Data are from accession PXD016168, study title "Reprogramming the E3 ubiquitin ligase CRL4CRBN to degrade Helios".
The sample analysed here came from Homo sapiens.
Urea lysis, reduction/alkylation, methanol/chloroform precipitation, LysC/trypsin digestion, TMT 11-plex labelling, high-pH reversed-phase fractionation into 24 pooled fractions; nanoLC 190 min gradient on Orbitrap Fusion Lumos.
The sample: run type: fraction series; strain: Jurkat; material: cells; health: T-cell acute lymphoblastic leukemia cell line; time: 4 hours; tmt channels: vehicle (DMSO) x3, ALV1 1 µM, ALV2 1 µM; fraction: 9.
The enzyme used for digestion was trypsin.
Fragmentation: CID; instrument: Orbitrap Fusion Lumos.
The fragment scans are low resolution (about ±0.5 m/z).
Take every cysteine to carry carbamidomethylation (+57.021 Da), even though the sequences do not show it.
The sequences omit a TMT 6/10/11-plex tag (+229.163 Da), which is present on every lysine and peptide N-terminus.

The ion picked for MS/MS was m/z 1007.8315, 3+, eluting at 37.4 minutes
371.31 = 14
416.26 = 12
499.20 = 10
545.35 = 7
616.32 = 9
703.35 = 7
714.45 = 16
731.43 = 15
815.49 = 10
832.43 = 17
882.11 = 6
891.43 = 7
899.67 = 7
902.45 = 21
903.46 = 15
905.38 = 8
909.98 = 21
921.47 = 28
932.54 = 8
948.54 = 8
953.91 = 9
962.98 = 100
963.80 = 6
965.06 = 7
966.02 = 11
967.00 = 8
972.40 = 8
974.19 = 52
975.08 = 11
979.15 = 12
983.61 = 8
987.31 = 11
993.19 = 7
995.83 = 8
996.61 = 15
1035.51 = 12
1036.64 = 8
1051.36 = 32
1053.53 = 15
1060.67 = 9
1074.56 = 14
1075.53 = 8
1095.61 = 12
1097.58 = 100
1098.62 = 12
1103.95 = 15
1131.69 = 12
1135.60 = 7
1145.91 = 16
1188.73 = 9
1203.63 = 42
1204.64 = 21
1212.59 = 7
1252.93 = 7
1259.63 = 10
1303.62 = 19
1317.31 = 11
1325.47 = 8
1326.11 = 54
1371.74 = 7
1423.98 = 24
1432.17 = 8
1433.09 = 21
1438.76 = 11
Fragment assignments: y7 (731.43); y9 +PA (899.67); y10 +P (996.61); y11 +T (1097.58); y12 +D (1212.59); y14 +PE (1438.76); y17++ +PAR (882.11); y19++ +PA (966.02); y22++ +GDS (1095.61); y24++ +SE (1203.63); y26++ +EA (1303.62); b2 +AD (416.26); b3 +E (545.35); b4 +A (616.32); b5 +S (703.35); b6 +E (832.43); b11 (1259.63); b16++ (905.38); b17++ +D (962.98); b21++ (1145.91); b17-H2O++ (953.91); y7-NH3 or b13++ (714.45); y11 isotope (1098.62)
Likeliest peptide: ADEASEGDSPAPARPEDTPPAPPPPPAR
Confidence: confident
PTMs: only the fixed ones; Chemical formula: C127[13C]4H202N35[15N]O46; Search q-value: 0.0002; Neutral mass: 3020.473 Da; Order taken from the database: A1-D2, G7-S9, P10-A11, P12-R14, P15-E16, P20-A21, P22-R28